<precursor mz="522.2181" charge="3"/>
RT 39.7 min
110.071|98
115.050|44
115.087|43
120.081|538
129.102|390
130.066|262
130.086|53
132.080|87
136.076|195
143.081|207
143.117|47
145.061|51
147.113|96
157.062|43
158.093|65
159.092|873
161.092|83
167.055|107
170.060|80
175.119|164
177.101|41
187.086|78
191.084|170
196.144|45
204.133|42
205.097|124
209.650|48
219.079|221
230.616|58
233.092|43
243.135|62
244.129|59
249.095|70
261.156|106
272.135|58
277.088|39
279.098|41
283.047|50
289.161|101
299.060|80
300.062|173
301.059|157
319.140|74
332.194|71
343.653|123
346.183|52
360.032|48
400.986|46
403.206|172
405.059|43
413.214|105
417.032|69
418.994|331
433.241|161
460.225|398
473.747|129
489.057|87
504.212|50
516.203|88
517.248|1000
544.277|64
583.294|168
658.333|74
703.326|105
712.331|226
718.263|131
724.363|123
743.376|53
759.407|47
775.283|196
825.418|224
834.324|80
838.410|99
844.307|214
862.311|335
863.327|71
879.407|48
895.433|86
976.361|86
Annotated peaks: 175.119 y1; 289.161 y3; 346.183 y4; 403.206 y5; 460.225 y6; 230.616 y6(2+); 517.248 y7; 703.326 y8; 272.135 b2; 516.203 b4; 718.263 b6; 775.283 b7; 862.311 b8; 158.093 y1-NH3; 343.653 y8-NH3(2+); 844.307 b8-H2O; 834.324 a8; 159.092 immonium W
Leading candidate: DREDSDGSWGGGGGGR
Confidence in the match: secure
Monoisotopic mass: 1563.6298 Da; Error: +1.7 ppm; Share of listed intensity explained: 39%; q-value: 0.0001; Protein match: Eukaryotic translation initiation factor 4B2 (EIF4B2, Q9SAD7); Organism: Arabidopsis thaliana; Order not fixed by the main ion series: D1-R2, E3-D4, S5-D6

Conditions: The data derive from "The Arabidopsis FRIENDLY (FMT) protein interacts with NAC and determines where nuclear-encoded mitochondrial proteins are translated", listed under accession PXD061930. Species: Arabidopsis thaliana. Recorded for this sample: material: seedlings; time: 8 days growth, 6 h biotin labelling; medium: liquid medium; extract: streptavidin-purified biotinylated proteins, on-bead trypsin digest. Digestion of the proteins employed trypsin. Instrument = Q Exactive Plus.